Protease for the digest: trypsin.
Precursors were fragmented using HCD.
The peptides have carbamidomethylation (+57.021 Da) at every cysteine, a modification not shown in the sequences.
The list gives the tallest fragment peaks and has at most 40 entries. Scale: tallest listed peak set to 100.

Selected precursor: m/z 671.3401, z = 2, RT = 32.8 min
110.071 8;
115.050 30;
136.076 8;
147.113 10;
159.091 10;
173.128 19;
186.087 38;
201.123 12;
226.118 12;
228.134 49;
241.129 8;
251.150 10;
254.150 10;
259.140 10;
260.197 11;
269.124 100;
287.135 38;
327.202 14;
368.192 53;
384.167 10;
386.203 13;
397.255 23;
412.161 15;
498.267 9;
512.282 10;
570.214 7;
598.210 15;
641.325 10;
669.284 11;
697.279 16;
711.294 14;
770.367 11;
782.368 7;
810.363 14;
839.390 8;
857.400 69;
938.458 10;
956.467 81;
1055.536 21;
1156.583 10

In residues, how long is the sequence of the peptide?
Its length is 12 residues.

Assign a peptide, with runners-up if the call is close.
[Carbamyl]-AATVVSEEDHLK, almost certain

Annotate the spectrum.
  110.071 imm H
  115.050 b(1)+
  147.113 y(1)+
  173.128 TV-CO internal
  186.087 b(2)+
  201.123 TV internal
  251.150 HL internal
  259.140 a(3)+
  260.197 y(2)+
  269.124 b(3)-H2O+
  287.135 b(3)+
  368.192 b(4)-H2O+
  386.203 b(4)+
  397.255 y(3)+
  512.282 y(4)+
  641.325 y(5)+
  770.367 y(6)+
  839.390 y(7)-H2O+
  857.400 y(7)+
  938.458 y(8)-H2O+
  956.467 y(8)+
  1055.536 y(9)+
  1156.583 y(10)+

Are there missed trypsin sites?
No site was missed.

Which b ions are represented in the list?
b1, b2, b3 and b4.